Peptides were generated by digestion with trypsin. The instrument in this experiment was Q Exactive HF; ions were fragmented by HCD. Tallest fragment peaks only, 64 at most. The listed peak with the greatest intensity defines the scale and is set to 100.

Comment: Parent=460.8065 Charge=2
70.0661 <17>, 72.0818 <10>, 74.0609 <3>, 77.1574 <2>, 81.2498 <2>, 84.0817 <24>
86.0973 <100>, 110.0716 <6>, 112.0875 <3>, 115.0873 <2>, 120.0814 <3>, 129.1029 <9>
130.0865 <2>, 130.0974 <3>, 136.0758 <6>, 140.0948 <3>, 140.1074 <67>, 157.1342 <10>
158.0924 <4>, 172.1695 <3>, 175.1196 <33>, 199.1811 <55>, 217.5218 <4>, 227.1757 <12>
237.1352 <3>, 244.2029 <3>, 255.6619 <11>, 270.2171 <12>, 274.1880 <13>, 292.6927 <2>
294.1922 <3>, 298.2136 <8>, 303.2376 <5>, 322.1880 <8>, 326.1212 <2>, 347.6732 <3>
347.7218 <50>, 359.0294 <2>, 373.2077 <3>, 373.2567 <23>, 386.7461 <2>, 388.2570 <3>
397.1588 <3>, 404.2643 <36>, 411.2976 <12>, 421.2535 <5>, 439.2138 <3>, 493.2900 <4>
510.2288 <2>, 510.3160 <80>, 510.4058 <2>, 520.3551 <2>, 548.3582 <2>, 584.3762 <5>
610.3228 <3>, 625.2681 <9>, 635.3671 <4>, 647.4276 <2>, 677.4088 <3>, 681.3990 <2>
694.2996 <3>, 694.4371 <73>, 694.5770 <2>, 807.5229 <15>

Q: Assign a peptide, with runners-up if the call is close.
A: LLK(prop)HVVR
Match confidence: very likely

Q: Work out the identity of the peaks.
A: 72.0818 (V immonium), 86.0973 (L/I immonium), 110.0716 (H immonium), 112.0875 (R-NH3 immonium), 158.0924 (y1-NH3+), 175.1196 (y1+), 199.1811 (a2+), 227.1757 (b2+), 237.1352 (internal HV), 255.6619 (y4++), 270.2171 (internal LK(prop)-CO), 274.1880 (y2+), 294.1922 (internal K(prop)H-CO), 298.2136 (internal LK(prop)), 322.1880 (internal K(prop)H), 347.7218 (y5++), 373.2567 (y3+), 404.2643 (y6++), 411.2976 (b3+), 421.2535 (internal K(prop)HV), 493.2900 (y4-NH3+), 510.3160 (y4+), 548.3582 (b4+), 647.4276 (b5+), 677.4088 (y5-NH3+), 694.4371 (y5+), 807.5229 (y6+)

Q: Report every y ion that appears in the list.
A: y1, y2, y3, y4, y5 and y6.

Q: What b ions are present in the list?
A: b2, b3, b4 and b5.